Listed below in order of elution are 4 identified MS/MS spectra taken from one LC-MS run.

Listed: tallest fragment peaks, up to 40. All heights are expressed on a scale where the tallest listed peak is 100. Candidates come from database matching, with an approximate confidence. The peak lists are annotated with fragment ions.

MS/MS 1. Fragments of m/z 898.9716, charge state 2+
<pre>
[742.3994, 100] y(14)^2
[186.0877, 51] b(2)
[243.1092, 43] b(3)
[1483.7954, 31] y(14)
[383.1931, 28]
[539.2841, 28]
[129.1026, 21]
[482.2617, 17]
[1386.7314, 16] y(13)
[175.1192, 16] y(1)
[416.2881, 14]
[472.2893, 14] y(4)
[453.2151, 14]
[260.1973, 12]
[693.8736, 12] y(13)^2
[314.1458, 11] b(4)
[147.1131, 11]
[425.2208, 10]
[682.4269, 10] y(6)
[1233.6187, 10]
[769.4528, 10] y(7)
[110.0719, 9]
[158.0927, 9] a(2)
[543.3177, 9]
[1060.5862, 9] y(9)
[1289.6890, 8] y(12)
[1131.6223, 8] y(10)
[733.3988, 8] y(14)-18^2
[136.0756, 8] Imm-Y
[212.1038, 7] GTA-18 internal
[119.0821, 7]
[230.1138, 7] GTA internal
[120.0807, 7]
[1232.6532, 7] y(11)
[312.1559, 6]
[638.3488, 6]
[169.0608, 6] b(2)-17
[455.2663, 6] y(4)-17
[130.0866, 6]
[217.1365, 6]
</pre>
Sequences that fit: {"NAGAPPGTAYQSPLPLSR": 0.99}
Formula: C79H125N23O25; From protein: 2-oxoglutarate dehydrogenase complex component E1 (OGDH, Q02218); Taxon: Homo sapiens

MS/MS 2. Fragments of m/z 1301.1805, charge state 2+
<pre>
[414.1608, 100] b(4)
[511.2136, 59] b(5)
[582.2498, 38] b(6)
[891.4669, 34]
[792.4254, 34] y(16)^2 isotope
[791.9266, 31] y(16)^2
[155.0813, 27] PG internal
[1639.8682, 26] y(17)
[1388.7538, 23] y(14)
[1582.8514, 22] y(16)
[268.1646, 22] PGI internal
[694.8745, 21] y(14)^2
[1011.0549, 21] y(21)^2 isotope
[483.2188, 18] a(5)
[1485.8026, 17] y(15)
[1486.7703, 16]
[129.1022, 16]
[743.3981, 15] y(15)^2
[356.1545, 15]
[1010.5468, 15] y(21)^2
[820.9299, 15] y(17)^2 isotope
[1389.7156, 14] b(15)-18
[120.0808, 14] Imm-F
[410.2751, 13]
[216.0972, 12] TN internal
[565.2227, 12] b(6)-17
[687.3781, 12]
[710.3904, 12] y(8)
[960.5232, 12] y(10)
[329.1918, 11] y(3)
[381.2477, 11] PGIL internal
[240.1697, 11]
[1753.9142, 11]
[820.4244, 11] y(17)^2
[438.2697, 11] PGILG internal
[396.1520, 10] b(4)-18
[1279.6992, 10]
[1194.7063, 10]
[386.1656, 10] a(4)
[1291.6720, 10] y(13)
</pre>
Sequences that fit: {"(pyro)-QSTNPAPGILGPPPPSFHLGGPAVGPR": 0.90}
Formula: C119H181N33O33; From protein: Matrin-3 (MATR3, P43243); Taxon: Homo sapiens

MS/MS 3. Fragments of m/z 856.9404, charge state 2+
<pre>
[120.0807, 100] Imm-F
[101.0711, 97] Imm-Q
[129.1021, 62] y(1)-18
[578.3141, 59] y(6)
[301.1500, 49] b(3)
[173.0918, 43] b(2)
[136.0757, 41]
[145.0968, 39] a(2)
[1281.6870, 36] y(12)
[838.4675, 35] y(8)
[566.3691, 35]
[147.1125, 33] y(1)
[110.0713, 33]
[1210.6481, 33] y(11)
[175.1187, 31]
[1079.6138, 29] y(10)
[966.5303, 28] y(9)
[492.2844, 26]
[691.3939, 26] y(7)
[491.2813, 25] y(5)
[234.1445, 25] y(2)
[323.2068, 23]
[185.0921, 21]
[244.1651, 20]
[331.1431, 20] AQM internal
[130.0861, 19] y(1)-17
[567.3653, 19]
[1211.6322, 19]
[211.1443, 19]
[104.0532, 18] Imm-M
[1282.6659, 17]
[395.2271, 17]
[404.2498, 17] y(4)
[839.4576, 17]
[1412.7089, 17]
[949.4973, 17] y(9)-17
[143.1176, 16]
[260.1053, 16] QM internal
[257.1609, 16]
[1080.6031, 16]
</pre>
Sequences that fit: {"TAQMAMLQFISSGLSK": 0.99}
Formula: C74H125N19O23S2; From protein: Aconitate hydratase, mitochondrial (ACO2, Q99798); Taxon: Homo sapiens

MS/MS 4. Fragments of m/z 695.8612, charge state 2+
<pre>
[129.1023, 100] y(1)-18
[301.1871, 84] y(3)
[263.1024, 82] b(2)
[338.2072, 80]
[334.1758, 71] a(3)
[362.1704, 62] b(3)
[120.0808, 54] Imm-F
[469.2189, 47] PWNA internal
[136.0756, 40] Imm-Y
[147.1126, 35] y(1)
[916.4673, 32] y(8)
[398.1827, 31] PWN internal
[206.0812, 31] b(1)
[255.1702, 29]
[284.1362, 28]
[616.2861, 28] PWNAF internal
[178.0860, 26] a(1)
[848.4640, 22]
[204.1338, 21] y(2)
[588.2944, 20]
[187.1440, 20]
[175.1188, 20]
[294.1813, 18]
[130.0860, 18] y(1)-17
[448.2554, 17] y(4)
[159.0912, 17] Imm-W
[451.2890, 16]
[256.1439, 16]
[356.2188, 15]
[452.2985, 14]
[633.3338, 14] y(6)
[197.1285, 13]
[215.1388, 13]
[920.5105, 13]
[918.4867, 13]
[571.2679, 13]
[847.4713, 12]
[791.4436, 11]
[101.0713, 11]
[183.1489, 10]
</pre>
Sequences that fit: {"(ac)-YGVLPWNAFPGK": 0.99}
Formula: C69H95N15O16; From protein: Myelin proteolipid protein (PLP1, P60201); Taxon: Homo sapiens

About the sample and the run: Organism: Homo sapiens. Conditions of this sample: run type: fraction series; material: post-mortem brain tissue; clinical group: dementia; fraction: ERLIC fraction 04. Precursor fragmentation: HCD.